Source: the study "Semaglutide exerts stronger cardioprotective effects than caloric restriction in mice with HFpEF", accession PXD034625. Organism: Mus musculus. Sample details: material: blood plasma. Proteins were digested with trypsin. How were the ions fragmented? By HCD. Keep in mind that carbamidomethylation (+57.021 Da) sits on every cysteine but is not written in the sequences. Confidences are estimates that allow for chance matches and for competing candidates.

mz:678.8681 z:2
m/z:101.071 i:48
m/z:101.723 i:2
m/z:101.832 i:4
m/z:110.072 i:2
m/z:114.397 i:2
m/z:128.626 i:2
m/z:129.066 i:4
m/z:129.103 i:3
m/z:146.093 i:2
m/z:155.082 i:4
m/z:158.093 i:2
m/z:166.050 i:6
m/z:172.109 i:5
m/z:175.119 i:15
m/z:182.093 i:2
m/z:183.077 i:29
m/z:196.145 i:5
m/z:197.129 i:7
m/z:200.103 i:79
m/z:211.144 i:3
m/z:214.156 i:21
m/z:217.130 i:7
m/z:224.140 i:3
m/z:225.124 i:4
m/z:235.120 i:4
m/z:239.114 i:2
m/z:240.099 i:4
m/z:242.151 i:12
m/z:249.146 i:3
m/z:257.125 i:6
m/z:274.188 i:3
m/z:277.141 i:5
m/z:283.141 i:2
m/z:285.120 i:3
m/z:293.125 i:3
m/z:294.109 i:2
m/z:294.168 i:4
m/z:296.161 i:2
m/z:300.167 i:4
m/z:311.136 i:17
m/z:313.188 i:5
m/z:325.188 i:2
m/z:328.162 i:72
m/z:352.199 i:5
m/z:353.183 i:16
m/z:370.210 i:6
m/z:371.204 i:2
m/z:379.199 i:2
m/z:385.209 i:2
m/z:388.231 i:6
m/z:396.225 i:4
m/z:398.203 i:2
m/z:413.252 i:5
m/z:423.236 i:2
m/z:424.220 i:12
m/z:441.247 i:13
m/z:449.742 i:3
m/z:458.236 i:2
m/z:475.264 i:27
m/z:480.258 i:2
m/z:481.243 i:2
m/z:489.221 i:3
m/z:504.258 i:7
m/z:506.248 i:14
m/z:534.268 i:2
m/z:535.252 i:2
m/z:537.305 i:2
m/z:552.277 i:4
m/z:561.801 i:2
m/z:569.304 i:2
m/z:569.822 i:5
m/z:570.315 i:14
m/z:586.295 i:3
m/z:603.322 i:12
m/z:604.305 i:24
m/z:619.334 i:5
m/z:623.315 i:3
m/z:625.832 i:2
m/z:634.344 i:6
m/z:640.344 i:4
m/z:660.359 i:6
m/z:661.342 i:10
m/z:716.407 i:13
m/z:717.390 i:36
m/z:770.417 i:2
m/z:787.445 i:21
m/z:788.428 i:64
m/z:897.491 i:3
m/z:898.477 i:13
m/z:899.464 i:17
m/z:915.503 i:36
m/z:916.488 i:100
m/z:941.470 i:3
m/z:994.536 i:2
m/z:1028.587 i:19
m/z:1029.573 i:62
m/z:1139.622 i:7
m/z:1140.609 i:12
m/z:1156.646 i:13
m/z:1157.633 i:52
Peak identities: 101.071 -> Q immonium, 158.093 -> y1-NH3, 172.109 -> a2, 175.119 -> y1, 182.093 -> b2-H2O, 183.077 -> b2-NH3, 200.103 -> b2, 214.156 -> int. QI-CO, 242.151 -> int. QI, 257.125 -> int. QQ, 274.188 -> y2, 300.167 -> a3, 311.136 -> b3-NH3, 313.188 -> int. IQA, 328.162 -> b3, 370.210 -> int. QQI, 371.204 -> y3-NH3, 388.231 -> y3, 413.252 -> a4, 423.236 -> b4-H2O, 424.220 -> b4-NH3, 441.247 -> b4, 449.742 -> y8-H2O^2+, 458.236 -> y4-NH3, 475.264 -> y4, 552.277 -> b5-NH3, 569.304 -> b5, 570.315 -> y10-H2O^2+, 586.295 -> y5-H2O, 604.305 -> y5, 623.315 -> b6-NH3, 634.344 -> y11-H2O^2+, 640.344 -> b6, 717.390 -> y6, 770.417 -> y7-H2O, 788.428 -> y7, 898.477 -> y8-H2O, 899.464 -> y8-NH3, 916.488 -> y8, 1029.573 -> y9, 1139.622 -> y10-H2O, 1140.609 -> y10-NH3, 1157.633 -> y10
Matches:
  AQQIQALQ(+0.98)SNVR - 98%
Molecular formula: C56H97N19O20; Calculated mass: 1355.7157 Da; Explained intensity: 73%; Bond coverage: 10 of 11; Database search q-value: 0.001